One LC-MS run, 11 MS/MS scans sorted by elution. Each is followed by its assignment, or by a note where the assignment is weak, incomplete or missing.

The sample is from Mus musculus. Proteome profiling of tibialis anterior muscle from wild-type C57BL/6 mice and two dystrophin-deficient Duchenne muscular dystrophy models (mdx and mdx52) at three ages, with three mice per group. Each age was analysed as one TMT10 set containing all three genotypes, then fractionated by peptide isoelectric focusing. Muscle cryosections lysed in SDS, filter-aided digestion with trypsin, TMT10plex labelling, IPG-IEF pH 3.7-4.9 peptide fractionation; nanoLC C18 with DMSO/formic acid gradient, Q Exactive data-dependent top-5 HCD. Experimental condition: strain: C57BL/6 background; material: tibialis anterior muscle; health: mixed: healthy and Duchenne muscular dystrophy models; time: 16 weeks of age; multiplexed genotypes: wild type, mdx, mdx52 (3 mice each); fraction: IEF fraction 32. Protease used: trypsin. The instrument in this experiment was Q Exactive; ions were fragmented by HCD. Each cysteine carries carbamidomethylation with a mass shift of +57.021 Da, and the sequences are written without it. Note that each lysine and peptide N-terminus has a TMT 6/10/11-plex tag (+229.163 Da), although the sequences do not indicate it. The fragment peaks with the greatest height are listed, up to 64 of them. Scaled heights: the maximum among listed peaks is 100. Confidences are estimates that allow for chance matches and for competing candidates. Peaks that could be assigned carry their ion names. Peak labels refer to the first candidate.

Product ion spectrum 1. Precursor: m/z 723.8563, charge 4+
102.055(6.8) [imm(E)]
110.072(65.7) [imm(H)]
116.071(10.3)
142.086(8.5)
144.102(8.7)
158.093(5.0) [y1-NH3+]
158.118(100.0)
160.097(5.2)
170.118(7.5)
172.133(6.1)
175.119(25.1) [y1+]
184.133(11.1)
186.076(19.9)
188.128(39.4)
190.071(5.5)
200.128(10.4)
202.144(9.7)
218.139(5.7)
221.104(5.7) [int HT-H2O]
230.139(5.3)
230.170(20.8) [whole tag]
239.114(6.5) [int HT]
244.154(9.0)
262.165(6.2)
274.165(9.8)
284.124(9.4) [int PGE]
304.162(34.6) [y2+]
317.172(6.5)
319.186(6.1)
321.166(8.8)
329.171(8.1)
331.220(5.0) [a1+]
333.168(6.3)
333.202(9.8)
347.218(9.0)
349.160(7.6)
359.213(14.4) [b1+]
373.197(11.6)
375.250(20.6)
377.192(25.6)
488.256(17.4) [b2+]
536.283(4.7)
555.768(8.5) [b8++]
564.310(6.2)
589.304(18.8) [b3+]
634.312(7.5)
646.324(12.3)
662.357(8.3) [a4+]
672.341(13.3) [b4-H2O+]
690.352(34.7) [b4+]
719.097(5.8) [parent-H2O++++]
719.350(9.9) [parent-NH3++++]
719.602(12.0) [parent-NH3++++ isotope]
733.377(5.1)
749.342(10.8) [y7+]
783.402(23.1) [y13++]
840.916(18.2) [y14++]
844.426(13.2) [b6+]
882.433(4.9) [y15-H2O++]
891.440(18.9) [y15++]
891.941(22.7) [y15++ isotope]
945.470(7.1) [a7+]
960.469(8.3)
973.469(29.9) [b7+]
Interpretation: EETTPGEHTDTGKATEGTASEER at M+1 - 99%
Bonds covered: 12 of 22

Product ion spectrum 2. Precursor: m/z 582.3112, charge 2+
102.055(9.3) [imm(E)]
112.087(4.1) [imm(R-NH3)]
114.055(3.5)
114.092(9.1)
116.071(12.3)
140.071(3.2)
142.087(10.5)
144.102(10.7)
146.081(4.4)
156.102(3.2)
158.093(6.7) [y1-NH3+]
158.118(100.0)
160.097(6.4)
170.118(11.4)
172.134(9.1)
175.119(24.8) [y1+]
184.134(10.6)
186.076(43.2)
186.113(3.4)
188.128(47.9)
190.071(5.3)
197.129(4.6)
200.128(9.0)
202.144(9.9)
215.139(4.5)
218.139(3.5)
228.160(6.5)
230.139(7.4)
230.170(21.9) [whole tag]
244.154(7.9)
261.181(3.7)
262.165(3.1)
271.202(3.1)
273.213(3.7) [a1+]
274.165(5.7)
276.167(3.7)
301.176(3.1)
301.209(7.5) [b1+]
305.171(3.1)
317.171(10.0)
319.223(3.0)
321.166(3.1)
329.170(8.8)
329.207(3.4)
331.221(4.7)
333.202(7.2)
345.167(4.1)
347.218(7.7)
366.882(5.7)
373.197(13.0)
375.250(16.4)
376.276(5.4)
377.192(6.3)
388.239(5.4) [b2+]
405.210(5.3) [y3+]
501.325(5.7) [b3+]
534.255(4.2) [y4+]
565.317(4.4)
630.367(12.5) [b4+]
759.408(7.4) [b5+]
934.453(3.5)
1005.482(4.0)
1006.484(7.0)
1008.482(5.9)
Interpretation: ASLEQ(deam)TER - 80%

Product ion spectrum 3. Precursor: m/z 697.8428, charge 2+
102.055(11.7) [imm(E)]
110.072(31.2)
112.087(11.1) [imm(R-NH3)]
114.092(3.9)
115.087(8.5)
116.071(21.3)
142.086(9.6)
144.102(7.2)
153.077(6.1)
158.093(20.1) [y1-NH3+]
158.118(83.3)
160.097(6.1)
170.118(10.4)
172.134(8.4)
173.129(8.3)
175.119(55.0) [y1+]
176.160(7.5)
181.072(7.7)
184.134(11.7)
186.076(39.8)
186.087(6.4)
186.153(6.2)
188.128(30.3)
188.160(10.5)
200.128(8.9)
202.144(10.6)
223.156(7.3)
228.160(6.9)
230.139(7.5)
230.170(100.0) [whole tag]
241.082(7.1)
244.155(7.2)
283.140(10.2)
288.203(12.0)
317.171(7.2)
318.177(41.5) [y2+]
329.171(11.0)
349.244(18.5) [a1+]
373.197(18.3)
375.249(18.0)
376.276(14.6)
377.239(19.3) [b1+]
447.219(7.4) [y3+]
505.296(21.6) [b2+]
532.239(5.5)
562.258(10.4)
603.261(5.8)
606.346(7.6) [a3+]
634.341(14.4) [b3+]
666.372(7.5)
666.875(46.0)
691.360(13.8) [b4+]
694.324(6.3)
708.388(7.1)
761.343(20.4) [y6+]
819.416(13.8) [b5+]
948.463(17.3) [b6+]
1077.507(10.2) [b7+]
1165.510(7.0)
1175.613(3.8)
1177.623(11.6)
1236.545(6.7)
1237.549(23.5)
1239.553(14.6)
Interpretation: FQEGQEEE(me)R - 90%
Error: +2.4 ppm
Bonds covered: 8 of 8

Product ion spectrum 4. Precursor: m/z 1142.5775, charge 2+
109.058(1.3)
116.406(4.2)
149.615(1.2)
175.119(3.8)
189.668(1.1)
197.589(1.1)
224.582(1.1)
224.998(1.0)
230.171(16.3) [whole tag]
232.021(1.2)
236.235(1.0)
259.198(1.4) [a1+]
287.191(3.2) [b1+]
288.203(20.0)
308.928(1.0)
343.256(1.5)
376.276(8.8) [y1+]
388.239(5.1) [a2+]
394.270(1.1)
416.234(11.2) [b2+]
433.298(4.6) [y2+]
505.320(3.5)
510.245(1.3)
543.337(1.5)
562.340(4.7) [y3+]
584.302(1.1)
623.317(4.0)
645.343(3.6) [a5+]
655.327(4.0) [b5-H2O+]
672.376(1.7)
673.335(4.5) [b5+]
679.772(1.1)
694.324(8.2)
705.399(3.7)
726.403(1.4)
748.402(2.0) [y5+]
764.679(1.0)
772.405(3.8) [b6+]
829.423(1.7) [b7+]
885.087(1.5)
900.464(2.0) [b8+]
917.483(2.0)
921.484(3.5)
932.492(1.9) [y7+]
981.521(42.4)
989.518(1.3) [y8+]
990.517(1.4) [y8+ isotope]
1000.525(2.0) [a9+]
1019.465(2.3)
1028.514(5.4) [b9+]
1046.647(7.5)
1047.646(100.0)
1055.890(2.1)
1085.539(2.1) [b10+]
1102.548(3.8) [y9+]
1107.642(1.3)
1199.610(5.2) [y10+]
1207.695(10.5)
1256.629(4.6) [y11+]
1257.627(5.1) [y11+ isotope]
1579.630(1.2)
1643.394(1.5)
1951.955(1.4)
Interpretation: GEP(ox)GSVGAQGPP(ox)GPSGEEGK - 70%

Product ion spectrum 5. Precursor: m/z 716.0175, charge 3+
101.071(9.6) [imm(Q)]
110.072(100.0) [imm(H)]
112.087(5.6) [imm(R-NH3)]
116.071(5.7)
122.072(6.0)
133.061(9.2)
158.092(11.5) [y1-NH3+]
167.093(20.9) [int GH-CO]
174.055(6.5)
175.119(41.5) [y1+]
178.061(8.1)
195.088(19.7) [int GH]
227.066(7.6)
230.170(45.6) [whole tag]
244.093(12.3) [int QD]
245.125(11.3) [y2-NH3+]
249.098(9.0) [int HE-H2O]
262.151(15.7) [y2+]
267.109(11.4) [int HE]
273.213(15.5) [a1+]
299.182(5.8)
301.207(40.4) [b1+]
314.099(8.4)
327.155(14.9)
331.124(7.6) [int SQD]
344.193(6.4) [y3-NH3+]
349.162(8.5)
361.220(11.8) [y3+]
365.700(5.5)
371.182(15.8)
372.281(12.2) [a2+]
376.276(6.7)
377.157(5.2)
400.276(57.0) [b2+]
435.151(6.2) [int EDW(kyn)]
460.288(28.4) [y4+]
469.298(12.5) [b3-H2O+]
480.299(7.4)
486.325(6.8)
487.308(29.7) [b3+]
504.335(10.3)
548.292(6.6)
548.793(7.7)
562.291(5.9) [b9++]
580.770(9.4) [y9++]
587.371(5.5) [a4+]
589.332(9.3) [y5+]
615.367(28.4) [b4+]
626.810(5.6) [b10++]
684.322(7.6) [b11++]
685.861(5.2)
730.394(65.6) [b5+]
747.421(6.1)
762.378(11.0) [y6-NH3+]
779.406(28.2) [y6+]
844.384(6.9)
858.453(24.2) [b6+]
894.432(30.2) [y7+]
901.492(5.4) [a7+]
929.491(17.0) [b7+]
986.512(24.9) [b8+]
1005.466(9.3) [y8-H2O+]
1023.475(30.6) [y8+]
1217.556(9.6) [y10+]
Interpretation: AVSQDQAGHEDW(kyn)EVVSR - 90%
Error: +0.8 ppm
Bonds covered: 16 of 16

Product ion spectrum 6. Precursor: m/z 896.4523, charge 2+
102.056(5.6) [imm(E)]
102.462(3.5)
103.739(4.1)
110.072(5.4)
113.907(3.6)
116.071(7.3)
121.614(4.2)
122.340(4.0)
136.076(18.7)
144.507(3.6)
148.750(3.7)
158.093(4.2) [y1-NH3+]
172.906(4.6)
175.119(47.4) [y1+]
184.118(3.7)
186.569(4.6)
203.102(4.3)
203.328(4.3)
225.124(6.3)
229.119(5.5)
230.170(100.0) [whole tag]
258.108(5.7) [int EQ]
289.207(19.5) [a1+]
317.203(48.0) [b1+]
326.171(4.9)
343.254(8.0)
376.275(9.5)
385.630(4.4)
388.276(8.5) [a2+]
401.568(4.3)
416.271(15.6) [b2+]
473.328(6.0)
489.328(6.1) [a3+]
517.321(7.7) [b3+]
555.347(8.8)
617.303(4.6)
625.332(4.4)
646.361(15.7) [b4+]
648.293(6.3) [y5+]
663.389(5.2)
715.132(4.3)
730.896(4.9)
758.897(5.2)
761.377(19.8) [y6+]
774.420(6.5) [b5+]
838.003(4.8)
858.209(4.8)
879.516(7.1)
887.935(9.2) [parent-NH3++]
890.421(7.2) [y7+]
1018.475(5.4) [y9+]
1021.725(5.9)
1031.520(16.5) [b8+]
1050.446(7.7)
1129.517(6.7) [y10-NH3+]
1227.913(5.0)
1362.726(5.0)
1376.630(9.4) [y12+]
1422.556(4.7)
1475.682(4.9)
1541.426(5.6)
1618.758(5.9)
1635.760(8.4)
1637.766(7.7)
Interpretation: SVTEQGAELSNE(me)ER - 45%; alternatively SVTEQGAELSNEE(me)R - 45%
The doubt is over which residue is modified.

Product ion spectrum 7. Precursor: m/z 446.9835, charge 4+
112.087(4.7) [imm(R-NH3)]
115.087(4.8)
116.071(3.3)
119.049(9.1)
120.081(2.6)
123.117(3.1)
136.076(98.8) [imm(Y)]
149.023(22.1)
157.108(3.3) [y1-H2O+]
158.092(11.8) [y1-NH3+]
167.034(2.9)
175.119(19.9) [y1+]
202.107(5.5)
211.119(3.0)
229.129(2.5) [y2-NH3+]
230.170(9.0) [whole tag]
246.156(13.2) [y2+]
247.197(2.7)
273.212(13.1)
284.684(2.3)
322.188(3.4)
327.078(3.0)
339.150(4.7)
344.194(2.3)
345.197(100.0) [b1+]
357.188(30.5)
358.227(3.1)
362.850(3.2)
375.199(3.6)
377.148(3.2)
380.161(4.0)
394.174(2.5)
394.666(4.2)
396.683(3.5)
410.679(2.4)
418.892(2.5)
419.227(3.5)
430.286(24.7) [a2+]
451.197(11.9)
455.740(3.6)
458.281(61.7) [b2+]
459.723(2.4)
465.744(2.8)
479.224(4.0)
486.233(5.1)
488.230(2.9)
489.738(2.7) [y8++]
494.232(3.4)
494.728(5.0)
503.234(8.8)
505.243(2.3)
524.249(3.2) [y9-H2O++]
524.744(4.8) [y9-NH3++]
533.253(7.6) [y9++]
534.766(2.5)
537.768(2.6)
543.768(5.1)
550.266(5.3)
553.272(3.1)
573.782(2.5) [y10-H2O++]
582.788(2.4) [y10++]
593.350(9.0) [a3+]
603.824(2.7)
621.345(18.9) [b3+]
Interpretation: DLYVSIQPVQEAR + a calcium ion in place of two protons (+37.947 Da) (site open) - 90%

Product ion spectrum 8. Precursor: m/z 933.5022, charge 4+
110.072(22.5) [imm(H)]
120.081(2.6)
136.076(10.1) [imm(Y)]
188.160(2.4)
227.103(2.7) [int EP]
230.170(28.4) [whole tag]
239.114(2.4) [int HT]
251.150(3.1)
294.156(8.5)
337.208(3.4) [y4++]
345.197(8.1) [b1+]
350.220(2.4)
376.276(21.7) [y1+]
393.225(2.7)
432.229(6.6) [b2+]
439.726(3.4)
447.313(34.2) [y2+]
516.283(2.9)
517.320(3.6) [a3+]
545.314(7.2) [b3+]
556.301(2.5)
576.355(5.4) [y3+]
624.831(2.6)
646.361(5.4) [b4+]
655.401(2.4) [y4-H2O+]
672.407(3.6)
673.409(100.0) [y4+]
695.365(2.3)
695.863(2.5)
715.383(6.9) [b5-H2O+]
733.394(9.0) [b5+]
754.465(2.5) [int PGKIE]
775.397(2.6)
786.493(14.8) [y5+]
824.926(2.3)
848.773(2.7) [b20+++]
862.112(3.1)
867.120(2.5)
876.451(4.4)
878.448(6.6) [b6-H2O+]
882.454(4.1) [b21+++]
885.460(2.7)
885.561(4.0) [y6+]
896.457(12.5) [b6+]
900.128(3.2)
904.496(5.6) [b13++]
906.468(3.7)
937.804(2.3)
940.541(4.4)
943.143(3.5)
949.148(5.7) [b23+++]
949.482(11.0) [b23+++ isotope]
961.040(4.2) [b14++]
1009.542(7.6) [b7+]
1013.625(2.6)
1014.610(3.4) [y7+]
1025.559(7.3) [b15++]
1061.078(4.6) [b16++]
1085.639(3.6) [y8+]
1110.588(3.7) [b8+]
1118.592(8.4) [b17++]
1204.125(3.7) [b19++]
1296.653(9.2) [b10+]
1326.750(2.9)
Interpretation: DSITSYLTGEPGKIEAN(deam)GNHTAEVIPEAK at M+1 - 85%
Bonds covered: 24 of 28

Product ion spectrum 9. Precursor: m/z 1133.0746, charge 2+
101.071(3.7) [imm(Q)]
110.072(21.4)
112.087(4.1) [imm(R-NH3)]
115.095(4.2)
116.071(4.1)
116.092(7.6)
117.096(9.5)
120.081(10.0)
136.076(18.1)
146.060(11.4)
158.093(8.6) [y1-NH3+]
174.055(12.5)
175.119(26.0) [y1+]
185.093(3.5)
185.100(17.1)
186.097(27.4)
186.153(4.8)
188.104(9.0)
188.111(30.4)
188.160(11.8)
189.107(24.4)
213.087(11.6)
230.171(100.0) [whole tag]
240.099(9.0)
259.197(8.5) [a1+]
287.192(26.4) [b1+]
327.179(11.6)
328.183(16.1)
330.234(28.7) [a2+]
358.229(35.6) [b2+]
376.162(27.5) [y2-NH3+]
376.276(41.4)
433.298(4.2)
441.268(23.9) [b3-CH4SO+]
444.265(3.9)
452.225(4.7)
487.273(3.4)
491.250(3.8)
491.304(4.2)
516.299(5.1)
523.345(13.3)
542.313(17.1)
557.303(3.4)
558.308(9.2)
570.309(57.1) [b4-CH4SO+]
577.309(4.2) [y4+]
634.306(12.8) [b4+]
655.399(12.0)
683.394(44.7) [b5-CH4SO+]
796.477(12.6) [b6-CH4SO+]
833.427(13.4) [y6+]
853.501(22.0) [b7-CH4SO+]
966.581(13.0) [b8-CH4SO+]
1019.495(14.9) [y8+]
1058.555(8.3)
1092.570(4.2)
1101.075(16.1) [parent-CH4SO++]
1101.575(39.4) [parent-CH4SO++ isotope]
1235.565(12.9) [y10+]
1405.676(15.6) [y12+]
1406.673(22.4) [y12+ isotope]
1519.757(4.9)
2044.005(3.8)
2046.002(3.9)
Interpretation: GAM(ox)ELLGISEGEQQAIW(diox)R - 90%
Error: +1.6 ppm
Bonds covered: 9 of 17

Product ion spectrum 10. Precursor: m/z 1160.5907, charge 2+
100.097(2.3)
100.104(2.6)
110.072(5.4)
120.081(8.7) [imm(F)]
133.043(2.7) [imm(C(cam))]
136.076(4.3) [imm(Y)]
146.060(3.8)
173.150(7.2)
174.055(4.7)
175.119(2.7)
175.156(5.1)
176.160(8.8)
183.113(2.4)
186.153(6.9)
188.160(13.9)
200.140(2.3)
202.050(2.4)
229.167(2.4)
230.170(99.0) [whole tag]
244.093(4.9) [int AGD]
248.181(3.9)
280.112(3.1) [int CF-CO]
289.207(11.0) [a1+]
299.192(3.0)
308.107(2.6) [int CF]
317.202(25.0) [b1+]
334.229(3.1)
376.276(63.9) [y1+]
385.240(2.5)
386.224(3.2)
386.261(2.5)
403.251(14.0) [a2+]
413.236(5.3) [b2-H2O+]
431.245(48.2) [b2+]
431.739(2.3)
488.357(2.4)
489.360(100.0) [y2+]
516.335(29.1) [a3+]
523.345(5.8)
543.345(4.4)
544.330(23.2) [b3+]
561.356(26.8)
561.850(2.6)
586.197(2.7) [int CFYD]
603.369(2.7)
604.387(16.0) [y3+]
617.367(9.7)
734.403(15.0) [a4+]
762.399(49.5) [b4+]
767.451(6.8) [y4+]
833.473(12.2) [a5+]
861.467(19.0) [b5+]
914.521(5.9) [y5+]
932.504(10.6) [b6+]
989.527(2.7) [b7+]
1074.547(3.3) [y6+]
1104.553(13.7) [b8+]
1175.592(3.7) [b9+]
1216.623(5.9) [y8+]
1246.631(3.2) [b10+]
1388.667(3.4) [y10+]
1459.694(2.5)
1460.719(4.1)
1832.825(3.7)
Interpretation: SNIW(diox)VAGDAACFYDIK - 90%
Error: +2.5 ppm
Bonds covered: 15 of 15

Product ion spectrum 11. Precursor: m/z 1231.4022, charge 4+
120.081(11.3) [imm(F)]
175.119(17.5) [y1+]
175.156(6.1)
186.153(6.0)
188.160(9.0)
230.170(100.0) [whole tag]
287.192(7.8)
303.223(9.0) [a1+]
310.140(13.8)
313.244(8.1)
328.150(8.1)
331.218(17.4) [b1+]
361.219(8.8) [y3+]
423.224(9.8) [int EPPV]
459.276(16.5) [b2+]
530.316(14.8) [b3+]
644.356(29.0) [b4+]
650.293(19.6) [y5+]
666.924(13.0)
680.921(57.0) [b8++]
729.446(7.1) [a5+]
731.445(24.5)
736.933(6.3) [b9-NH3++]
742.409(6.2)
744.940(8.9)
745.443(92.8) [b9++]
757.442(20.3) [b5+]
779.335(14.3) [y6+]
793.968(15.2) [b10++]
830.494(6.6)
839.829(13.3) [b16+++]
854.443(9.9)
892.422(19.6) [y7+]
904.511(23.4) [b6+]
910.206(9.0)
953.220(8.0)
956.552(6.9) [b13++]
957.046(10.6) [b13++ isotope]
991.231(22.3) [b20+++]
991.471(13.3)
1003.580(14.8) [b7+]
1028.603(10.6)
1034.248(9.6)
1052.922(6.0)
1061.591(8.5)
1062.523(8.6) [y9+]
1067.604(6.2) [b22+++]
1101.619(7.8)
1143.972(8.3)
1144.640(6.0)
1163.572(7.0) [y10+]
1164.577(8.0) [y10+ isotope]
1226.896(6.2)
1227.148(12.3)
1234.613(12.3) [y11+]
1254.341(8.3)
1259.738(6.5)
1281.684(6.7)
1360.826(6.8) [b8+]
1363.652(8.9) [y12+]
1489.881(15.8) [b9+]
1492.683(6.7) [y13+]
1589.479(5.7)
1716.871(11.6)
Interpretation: TQANLFVKEPPVEFTKPLEDQTVEEEATAVLECEVSR at M+2 - 95%
Bonds covered: 24 of 36